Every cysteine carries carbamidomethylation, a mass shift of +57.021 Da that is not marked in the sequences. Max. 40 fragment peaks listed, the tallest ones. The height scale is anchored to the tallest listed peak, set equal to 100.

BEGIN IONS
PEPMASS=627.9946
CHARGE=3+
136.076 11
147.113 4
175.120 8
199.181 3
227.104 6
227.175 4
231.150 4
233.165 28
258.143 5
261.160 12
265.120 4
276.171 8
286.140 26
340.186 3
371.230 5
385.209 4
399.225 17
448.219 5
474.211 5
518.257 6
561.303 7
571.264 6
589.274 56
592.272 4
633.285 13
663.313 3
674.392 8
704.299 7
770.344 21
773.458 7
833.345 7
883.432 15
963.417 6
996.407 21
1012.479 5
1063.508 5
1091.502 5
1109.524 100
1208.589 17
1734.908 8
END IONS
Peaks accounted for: 147.113 [y1 +K]; 518.257 [y5]; 633.285 [y6 +D]; 770.344 [y7 +H]; 883.432 [y8 +L]; 1012.479 [y9 +E]; 1109.524 [y10 +P]; 1208.589 [y11 +V]; 1734.908 [y16]; 276.171 [b2 +FK]; 448.219 [b4 +GD]; 561.303 [b5 +I]; 674.392 [b6 +I]; 773.458 [b7 +V]; 258.143 [y2-NH3]; 199.181 [int(II-CO)]; 227.104 [int(PE)]; 227.175 [int(II)]; 286.140 [int(GDI)]; 340.186 [int(PEL)]; 399.225 [int(GDII)]; 592.272 [int(PELHD)]; 663.313 [int(PELHDA)]
Ranking: {"FKGDIIVPELHDAS[Formyl]GQK": 0.85, "something else": 0.15}
PTMs: formylation on S14
Chemical formula: C84H132N22O27
Cleavages seen: 12 of 16
Source protein: Pyruvate carboxylase (SMACR_05967, A0A8S8ZUM7)
Location: 487-503
Species: Sordaria macrospora
Residues whose order the peaks leave open: G3-D4, A13-Q16

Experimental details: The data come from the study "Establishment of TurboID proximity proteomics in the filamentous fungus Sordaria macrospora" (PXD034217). The sample under study is from Sordaria macrospora. Sample details: material: mycelium; medium: Sordaria Westergaard's medium with 50 nM biotin and 40 mg/L arginine; time: 4 days growth; treatment: biotin boost 10 µM, 30 min; extract: biotin affinity purification (Strep-Tactin). Digested with trypsin. MS instrument: Q Exactive HF. Multiply charged fragments may be listed at their singly charged m/z, since the data were charge-deconvoluted.